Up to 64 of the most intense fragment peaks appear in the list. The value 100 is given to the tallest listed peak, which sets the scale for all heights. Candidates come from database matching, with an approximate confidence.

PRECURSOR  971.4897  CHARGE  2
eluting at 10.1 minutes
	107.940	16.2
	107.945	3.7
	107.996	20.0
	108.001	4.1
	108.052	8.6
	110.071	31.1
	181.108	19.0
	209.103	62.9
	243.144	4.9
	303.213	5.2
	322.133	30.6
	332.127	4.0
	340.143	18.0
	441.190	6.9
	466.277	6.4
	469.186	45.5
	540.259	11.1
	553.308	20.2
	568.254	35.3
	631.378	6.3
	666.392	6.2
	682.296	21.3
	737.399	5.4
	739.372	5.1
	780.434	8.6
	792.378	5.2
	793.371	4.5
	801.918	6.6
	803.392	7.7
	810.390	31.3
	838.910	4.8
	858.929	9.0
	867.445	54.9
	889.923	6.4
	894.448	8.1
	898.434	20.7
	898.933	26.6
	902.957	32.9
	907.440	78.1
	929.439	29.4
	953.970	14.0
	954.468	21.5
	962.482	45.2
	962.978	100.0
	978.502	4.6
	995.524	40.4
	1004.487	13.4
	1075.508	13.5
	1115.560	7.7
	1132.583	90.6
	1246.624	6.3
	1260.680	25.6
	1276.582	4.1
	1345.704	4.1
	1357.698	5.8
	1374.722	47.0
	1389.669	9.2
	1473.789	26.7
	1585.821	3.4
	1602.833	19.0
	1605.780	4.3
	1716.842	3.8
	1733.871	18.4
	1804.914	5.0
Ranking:
#1 HAMEVNKHQSNISYRK [high, 99%]
Mods: none
Formula: C82H132N28O25S
Monoisotopic mass: 1940.9639 Da
Mass error: +0.5 ppm
Matched intensity: 82%
Bond coverage: 15 of 15
Taxon: Homo sapiens
Measured neutral mass: 1940.965 Da
Stretches of unproven order: none
Identified fragments: 303.213: y2, 466.277: y3, 553.308: y4, 666.392: y5, 780.434: y6, 995.524: y8, 1132.583: y9, 1260.680: y10, 1374.722: y11, 1473.789: y12, 737.399: y12++, 1602.833: y13, 801.918: y13++, 1733.871: y14, 867.445: y14++, 1804.914: y15, 902.957: y15++, 209.103: b2, 340.143: b3, 469.186: b4, 568.254: b5, 682.296: b6, 810.390: b7, 1075.508: b9, 1276.582: b11, 1389.669: b12, 898.434: b15++, 978.502: y8-NH3, 1115.560: y9-NH3, 1357.698: y11-NH3, 1716.842: y14-NH3, 858.929: y14-NH3++, 894.448: y15-NH3++, 322.133: b3-H2O, 792.378: b7-H2O, 793.371: b7-NH3, 929.439: b8-H2O, 889.923: b15-NH3++, 181.108: a2, 441.190: a4, 540.259: a5, 962.482: parent-H2O++, 962.978: parent-NH3++, 243.144: NK internal, 332.127: AME internal, 110.071: immonium H, 898.933: b15++ isotope

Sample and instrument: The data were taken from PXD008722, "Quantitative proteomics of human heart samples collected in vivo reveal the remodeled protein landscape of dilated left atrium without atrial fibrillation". Species of origin: Homo sapiens. Sample details: material: right atrium biopsy; clinical group: mitral valve regurgitation; fraction: 9. Proteolysis: trypsin. Mass spectrometer Q Exactive, fragmentation HCD.